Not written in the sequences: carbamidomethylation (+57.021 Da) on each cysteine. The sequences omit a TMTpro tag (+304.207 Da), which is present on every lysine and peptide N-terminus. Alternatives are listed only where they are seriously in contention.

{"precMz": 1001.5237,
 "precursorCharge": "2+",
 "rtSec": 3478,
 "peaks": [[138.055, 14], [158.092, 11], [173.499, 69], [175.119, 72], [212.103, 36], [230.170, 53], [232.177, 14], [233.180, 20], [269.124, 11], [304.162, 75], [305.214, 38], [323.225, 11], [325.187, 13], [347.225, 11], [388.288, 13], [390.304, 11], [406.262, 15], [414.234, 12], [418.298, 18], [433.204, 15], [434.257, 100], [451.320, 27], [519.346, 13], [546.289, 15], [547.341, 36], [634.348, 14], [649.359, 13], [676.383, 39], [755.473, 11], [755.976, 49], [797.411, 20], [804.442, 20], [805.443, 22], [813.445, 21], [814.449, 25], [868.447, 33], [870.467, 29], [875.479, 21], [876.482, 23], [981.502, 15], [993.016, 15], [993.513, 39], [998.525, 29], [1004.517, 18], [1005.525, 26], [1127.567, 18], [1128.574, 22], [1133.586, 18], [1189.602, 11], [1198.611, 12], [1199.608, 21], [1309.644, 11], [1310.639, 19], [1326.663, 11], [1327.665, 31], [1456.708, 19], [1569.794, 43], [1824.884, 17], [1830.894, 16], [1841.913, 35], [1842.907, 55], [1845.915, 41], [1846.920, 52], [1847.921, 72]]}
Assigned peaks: y1 +R (175.12); y2 +E (304.16); y3 +E (433.20); y4 +L (546.29); y7 +PGL (813.45); y8 +G (870.47); y9 +Q (998.53); y10 +E (1127.57); y11 +A (1198.61); y12 +Q (1326.66); b1 +E (434.26); b2 +L (547.34); b3 +E (676.38); b4 +Q (804.44); b5 +A (875.48); b6 +E (1004.52); b8 +QG (1189.60); y1-17 (158.09); y9-17 (981.50); y12-17 (1309.64); a1 (406.26); a2 (519.35); parent-17(2+) (993.02); internal-GPG (212.10); internal-GPGL (325.19); intact tag (305.21); b5+i (876.48); y10+i (1128.57)
Interpretation: ELEQAEQGPGLLEER
Confidence: 99%
Formula: C79[13C]7H141N21[15N]2O31 | Monoisotopic mass: 2001.0339 Da | Precursor error: -0.5 ppm | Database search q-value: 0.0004 | Protein match: Double C2-like domain-containing protein alpha (Doc2a, P70611) | Protein's organism: Rattus norvegicus | Neutral mass: 2001.033 Da | Residues whose order the peaks leave open: P9-L11

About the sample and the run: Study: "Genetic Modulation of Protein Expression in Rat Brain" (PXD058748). Sample from Rattus norvegicus. Sample conditions: material: whole brain. Digest: trypsin. Recorded with HCD fragmentation (instrument: Orbitrap Fusion).